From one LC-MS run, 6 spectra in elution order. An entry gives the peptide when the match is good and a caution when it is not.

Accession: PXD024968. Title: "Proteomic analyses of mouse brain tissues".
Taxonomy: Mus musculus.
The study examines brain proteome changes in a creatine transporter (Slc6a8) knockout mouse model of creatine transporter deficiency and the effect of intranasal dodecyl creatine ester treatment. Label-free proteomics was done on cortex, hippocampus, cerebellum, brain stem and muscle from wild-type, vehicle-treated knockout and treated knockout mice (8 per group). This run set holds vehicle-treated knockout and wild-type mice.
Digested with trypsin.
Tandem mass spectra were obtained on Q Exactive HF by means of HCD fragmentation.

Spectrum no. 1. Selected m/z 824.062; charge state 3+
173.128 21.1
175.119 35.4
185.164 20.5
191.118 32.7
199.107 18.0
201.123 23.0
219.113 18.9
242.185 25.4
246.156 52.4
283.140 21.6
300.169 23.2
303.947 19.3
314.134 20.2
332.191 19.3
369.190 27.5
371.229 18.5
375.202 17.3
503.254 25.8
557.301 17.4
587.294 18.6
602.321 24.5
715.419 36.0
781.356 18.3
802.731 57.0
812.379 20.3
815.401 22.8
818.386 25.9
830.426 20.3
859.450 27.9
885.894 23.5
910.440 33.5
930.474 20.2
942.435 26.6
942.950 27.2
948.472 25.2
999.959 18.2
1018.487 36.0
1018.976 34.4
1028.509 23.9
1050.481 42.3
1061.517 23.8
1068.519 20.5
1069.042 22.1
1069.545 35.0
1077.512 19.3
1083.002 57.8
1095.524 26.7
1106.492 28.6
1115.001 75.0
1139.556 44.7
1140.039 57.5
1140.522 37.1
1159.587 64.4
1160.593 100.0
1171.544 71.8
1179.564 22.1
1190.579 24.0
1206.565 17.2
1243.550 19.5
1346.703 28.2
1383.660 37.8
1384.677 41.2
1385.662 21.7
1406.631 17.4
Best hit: KLETDISQIQGEM[Oxidation]EDIVQEAR with a sodium ion in place of a proton (+21.982 Da); the site is not settled [90%]
Assigned peaks:
173.128 21.1 [?]
175.119 35.4 [y1]
185.164 20.5 [?]
191.118 32.7 [?]
199.107 18.0 [?]
201.123 23.0 [?]
219.113 18.9 [?]
242.185 25.4 [b2]
246.156 52.4 [y2]
283.140 21.6 [?]
300.169 23.2 [?]
303.947 19.3 [?]
314.134 20.2 [?]
332.191 19.3 [?]
369.190 27.5 [?]
371.229 18.5 [b3]
375.202 17.3 [y3]
503.254 25.8 [y4]
557.301 17.4 [?]
587.294 18.6 [b5]
602.321 24.5 [y5]
715.419 36.0 [y6]
781.356 18.3 [?]
802.731 57.0 [prec-CH4SO+++]
812.379 20.3 [b14-NH3++]
815.401 22.8 [?]
818.386 25.9 [prec-NH3+++]
830.426 20.3 [y7]
859.450 27.9 [?]
885.894 23.5 [y15++]
910.440 33.5 [y16-CH4SO++]
930.474 20.2 [?]
942.435 26.6 [y16++]
942.950 27.2 [?]
948.472 25.2 [?]
999.959 18.2 [y17++]
1018.487 36.0 [?]
1018.976 34.4 [?]
1028.509 23.9 [?]
1050.481 42.3 [y18++]
1061.517 23.8 [?]
1068.519 20.5 [?]
1069.042 22.1 [?]
1069.545 35.0 [?]
1077.512 19.3 [?]
1083.002 57.8 [y19-CH4SO++]
1095.524 26.7 [?]
1106.492 28.6 [y19-NH3++]
1115.001 75.0 [y19++]
1139.556 44.7 [?]
1140.039 57.5 [b20-NH3++]
1140.522 37.1 [?]
1159.587 64.4 [?]
1160.593 100.0 [?]
1171.544 71.8 [y20++]
1179.564 22.1 [?]
1190.579 24.0 [?]
1206.565 17.2 [?]
1243.550 19.5 [?]
1346.703 28.2 [?]
1383.660 37.8 [?]
1384.677 41.2 [?]
1385.662 21.7 [?]
1406.631 17.4 [?]

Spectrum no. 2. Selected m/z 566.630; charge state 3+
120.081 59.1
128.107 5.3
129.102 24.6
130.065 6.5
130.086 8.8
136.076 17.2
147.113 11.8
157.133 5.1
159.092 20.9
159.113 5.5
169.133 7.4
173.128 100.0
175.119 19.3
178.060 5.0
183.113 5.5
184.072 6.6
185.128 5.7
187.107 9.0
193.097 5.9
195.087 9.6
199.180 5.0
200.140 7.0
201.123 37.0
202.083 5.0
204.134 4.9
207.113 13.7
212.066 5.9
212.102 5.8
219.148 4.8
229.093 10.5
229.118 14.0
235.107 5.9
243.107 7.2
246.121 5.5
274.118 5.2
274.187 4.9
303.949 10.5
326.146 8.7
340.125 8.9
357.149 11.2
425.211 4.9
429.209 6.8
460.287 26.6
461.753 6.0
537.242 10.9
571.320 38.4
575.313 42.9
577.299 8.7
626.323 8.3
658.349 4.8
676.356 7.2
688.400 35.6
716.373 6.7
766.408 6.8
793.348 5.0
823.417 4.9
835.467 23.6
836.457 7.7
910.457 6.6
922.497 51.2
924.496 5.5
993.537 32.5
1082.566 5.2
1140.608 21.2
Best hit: SLNDKFASFIDK[Carboxymethyl]VR [75%]
Assigned peaks:
120.081 59.1 [F immonium]
128.107 5.3 [?]
129.102 24.6 [?]
130.065 6.5 [?]
130.086 8.8 [?]
136.076 17.2 [?]
147.113 11.8 [?]
157.133 5.1 [?]
159.092 20.9 [?]
159.113 5.5 [?]
169.133 7.4 [?]
173.128 100.0 [a2]
175.119 19.3 [y1]
178.060 5.0 [?]
183.113 5.5 [b2-H2O]
184.072 6.6 [?]
185.128 5.7 [?]
187.107 9.0 [?]
193.097 5.9 [?]
195.087 9.6 [?]
199.180 5.0 [?]
200.140 7.0 [?]
201.123 37.0 [b2]
202.083 5.0 [?]
204.134 4.9 [?]
207.113 13.7 [int. SF-CO]
212.066 5.9 [?]
212.102 5.8 [?]
219.148 4.8 [?]
229.093 10.5 [?]
229.118 14.0 [int. ID]
235.107 5.9 [int. SF]
243.107 7.2 [?]
246.121 5.5 [?]
274.118 5.2 [?]
274.187 4.9 [y2]
303.949 10.5 [?]
326.146 8.7 [?]
340.125 8.9 [?]
357.149 11.2 [?]
425.211 4.9 [?]
429.209 6.8 [?]
460.287 26.6 [y3]
461.753 6.0 [y7++]
537.242 10.9 [?]
571.320 38.4 [?]
575.313 42.9 [y4]
577.299 8.7 [?]
626.323 8.3 [?]
658.349 4.8 [?]
676.356 7.2 [?]
688.400 35.6 [y5]
716.373 6.7 [?]
766.408 6.8 [?]
793.348 5.0 [?]
823.417 4.9 [?]
835.467 23.6 [y6]
836.457 7.7 [?]
910.457 6.6 [?]
922.497 51.2 [y7]
924.496 5.5 [?]
993.537 32.5 [y8]
1082.566 5.2 [?]
1140.608 21.2 [y9]

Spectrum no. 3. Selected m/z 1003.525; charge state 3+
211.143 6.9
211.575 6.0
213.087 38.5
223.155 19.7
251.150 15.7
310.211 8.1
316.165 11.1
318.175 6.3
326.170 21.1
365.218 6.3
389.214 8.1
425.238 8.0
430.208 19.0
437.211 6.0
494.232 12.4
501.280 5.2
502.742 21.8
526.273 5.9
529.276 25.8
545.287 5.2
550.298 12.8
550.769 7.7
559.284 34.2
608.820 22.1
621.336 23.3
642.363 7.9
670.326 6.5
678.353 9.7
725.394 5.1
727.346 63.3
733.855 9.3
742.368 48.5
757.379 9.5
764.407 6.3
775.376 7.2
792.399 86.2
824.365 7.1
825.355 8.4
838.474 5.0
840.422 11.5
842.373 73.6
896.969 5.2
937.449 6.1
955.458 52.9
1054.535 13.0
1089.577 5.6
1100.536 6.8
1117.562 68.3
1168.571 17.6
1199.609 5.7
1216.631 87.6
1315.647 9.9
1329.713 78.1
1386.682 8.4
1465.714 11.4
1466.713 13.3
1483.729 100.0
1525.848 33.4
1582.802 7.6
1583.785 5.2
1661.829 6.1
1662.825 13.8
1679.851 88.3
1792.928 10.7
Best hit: HIADLAGNPDLVLPVPAFNVIN[Deamidated]GGSHAGNK [99%]
Elemental formula: C134H210N38O41
Explained intensity: 97%
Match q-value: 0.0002
Source protein: Beta-enolase (Eno3, P21550)
Assigned peaks:
211.143 6.9 [int. LP]
211.575 6.0 [?]
213.087 38.5 [int. PD]
223.155 19.7 [a2]
251.150 15.7 [b2]
310.211 8.1 [int. VLP]
316.165 11.1 [int. PAF]
318.175 6.3 [y3]
326.170 21.1 [int. PDL]
365.218 6.3 [int. PVPA]
389.214 8.1 [y4]
425.238 8.0 [int. PDLV]
430.208 19.0 [int. PAFN]
437.211 6.0 [b4]
494.232 12.4 [b10-NH3++]
501.280 5.2 [?]
502.742 21.8 [b10++]
526.273 5.9 [y5]
529.276 25.8 [int. PAFNV]
545.287 5.2 [?]
550.298 12.8 [b5]
550.769 7.7 [b11-NH3++]
559.284 34.2 [b11++]
608.820 22.1 [b12++]
621.336 23.3 [b6]
642.363 7.9 [int. PAFNVI]
670.326 6.5 [y7]
678.353 9.7 [b7]
725.394 5.1 [?]
727.346 63.3 [y8]
733.855 9.3 [y15-NH3++]
742.368 48.5 [y15++]
757.379 9.5 [?]
764.407 6.3 [a8]
775.376 7.2 [b8-NH3]
792.399 86.2 [b8]
824.365 7.1 [y9-H2O]
825.355 8.4 [y9-NH3]
838.474 5.0 [?]
840.422 11.5 [y17++]
842.373 73.6 [y9]
896.969 5.2 [y18++]
937.449 6.1 [y10-H2O]
955.458 52.9 [y10]
1054.535 13.0 [y11]
1089.577 5.6 [?]
1100.536 6.8 [b11-NH3]
1117.562 68.3 [b11]
1168.571 17.6 [y12]
1199.609 5.7 [b12-NH3]
1216.631 87.6 [b12]
1315.647 9.9 [y13]
1329.713 78.1 [b13]
1386.682 8.4 [y14]
1465.714 11.4 [y15-H2O]
1466.713 13.3 [y15-NH3]
1483.729 100.0 [y15]
1525.848 33.4 [b15]
1582.802 7.6 [y16]
1583.785 5.2 [?]
1661.829 6.1 [y17-H2O]
1662.825 13.8 [y17-NH3]
1679.851 88.3 [y17]
1792.928 10.7 [y18]

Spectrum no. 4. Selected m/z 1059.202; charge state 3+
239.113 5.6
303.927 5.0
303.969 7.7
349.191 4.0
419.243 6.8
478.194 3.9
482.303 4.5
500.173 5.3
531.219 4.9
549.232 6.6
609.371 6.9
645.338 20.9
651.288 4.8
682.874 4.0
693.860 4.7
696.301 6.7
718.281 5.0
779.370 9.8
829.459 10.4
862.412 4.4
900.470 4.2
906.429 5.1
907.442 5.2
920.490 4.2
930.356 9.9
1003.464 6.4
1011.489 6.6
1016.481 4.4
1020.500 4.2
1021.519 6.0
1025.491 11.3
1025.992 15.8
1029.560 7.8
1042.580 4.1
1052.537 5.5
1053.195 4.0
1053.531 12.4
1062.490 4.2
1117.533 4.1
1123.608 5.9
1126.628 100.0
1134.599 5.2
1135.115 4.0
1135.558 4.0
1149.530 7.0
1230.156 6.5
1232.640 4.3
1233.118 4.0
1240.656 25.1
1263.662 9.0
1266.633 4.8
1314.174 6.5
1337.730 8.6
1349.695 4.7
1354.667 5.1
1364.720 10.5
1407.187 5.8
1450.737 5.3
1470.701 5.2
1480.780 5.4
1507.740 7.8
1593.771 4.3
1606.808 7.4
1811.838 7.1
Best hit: TNFDAFPDKVAIQLNDTHPSLAIPELMR with a sodium ion in place of a proton (+21.982 Da); the site is not settled [40%]
Assigned peaks:
239.113 5.6 [int. TH]
303.927 5.0 [?]
303.969 7.7 [?]
349.191 4.0 [?]
419.243 6.8 [y3]
478.194 3.9 [b4]
482.303 4.5 [?]
500.173 5.3 [?]
531.219 4.9 [b5-H2O]
549.232 6.6 [b5]
609.371 6.9 [?]
645.338 20.9 [y5]
651.288 4.8 [?]
682.874 4.0 [y12++]
693.860 4.7 [?]
696.301 6.7 [b6]
718.281 5.0 [?]
779.370 9.8 [?]
829.459 10.4 [y7]
862.412 4.4 [?]
900.470 4.2 [?]
906.429 5.1 [b16++]
907.442 5.2 [?]
920.490 4.2 [?]
930.356 9.9 [?]
1003.464 6.4 [?]
1011.489 6.6 [?]
1016.481 4.4 [b18-H2O++]
1020.500 4.2 [?]
1021.519 6.0 [?]
1025.491 11.3 [b18++]
1025.992 15.8 [b18++ isotope]
1029.560 7.8 [y9]
1042.580 4.1 [?]
1052.537 5.5 [?]
1053.195 4.0 [prec-H2O+++]
1053.531 12.4 [prec-NH3+++]
1062.490 4.2 [?]
1117.533 4.1 [b20++]
1123.608 5.9 [?]
1126.628 100.0 [y10]
1134.599 5.2 [y20++]
1135.115 4.0 [?]
1135.558 4.0 [b10]
1149.530 7.0 [?]
1230.156 6.5 [?]
1232.640 4.3 [?]
1233.118 4.0 [?]
1240.656 25.1 [y22++]
1263.662 9.0 [?]
1266.633 4.8 [?]
1314.174 6.5 [y23++]
1337.730 8.6 [?]
1349.695 4.7 [y24++]
1354.667 5.1 [?]
1364.720 10.5 [y12]
1407.187 5.8 [?]
1450.737 5.3 [?]
1470.701 5.2 [?]
1480.780 5.4 [y26++]
1507.740 7.8 [?]
1593.771 4.3 [?]
1606.808 7.4 [?]
1811.838 7.1 [b16]

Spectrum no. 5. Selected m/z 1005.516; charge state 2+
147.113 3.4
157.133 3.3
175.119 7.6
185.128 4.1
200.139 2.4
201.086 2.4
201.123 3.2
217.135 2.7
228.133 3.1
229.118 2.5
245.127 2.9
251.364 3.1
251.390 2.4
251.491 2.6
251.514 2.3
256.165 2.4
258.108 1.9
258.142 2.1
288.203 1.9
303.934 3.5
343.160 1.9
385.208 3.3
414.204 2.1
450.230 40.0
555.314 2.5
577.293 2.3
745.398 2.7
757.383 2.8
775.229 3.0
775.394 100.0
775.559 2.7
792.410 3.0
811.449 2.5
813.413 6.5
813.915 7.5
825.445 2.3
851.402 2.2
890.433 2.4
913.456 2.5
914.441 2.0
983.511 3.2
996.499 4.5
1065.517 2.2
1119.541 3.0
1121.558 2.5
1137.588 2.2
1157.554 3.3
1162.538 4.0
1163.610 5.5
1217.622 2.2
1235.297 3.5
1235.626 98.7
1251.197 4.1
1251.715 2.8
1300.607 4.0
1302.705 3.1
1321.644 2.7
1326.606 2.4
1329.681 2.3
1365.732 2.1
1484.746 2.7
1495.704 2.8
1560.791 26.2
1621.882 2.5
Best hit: AIAELGIYPAVDPLDSTSR and a sodium ion in place of a proton (+21.982 Da), position not fixed by the fragments [40%]
Assigned peaks:
147.113 3.4 [?]
157.133 3.3 [a2]
175.119 7.6 [y1]
185.128 4.1 [b2]
200.139 2.4 [?]
201.086 2.4 [int. AE]
201.123 3.2 [int. LD-CO]
217.135 2.7 [?]
228.133 3.1 [?]
229.118 2.5 [int. LD]
245.127 2.9 [y2-NH3]
251.364 3.1 [?]
251.390 2.4 [?]
251.491 2.6 [?]
251.514 2.3 [?]
256.165 2.4 [b3]
258.108 1.9 [?]
258.142 2.1 [?]
288.203 1.9 [?]
303.934 3.5 [?]
343.160 1.9 [?]
385.208 3.3 [b4]
414.204 2.1 [?]
450.230 40.0 [y4]
555.314 2.5 [b6]
577.293 2.3 [?]
745.398 2.7 [?]
757.383 2.8 [y7-H2O]
775.229 3.0 [?]
775.394 100.0 [y7]
775.559 2.7 [?]
792.410 3.0 [?]
811.449 2.5 [?]
813.413 6.5 [y15++]
813.915 7.5 [y15++ isotope]
825.445 2.3 [?]
851.402 2.2 [?]
890.433 2.4 [?]
913.456 2.5 [y17++]
914.441 2.0 [?]
983.511 3.2 [?]
996.499 4.5 [prec-H2O++]
1065.517 2.2 [?]
1119.541 3.0 [?]
1121.558 2.5 [?]
1137.588 2.2 [?]
1157.554 3.3 [?]
1162.538 4.0 [y11-NH3]
1163.610 5.5 [?]
1217.622 2.2 [b12-H2O]
1235.297 3.5 [?]
1235.626 98.7 [b12]
1251.197 4.1 [?]
1251.715 2.8 [?]
1300.607 4.0 [?]
1302.705 3.1 [?]
1321.644 2.7 [?]
1326.606 2.4 [?]
1329.681 2.3 [?]
1365.732 2.1 [?]
1484.746 2.7 [?]
1495.704 2.8 [y14-NH3]
1560.791 26.2 [b15]
1621.882 2.5 [?]

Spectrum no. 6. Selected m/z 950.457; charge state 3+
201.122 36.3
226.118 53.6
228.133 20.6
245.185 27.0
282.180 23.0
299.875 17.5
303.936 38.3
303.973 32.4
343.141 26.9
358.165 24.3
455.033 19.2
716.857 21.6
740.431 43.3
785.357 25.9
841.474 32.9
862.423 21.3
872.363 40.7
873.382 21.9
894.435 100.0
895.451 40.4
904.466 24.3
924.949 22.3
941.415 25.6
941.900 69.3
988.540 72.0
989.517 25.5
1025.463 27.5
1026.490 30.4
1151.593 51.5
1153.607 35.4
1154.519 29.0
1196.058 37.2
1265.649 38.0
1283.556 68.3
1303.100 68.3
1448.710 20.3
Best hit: ILRDIETFYNTTVEEMPMNVADLI plus a sodium ion in place of a proton (+21.982 Da), site not determined [40%]
Assigned peaks:
201.122 36.3 [int. TV]
226.118 53.6 [?]
228.133 20.6 [?]
245.185 27.0 [y2]
282.180 23.0 [?]
299.875 17.5 [?]
303.936 38.3 [?]
303.973 32.4 [?]
343.141 26.9 [int. PMN]
358.165 24.3 [?]
455.033 19.2 [?]
716.857 21.6 [?]
740.431 43.3 [b6]
785.357 25.9 [?]
841.474 32.9 [b7]
862.423 21.3 [?]
872.363 40.7 [?]
873.382 21.9 [?]
894.435 100.0 [y8]
895.451 40.4 [?]
904.466 24.3 [?]
924.949 22.3 [?]
941.415 25.6 [?]
941.900 69.3 [?]
988.540 72.0 [b8]
989.517 25.5 [?]
1025.463 27.5 [y9]
1026.490 30.4 [?]
1151.593 51.5 [b9]
1153.607 35.4 [?]
1154.519 29.0 [y10]
1196.058 37.2 [?]
1265.649 38.0 [b10]
1283.556 68.3 [y11]
1303.100 68.3 [b22++]
1448.710 20.3 [?]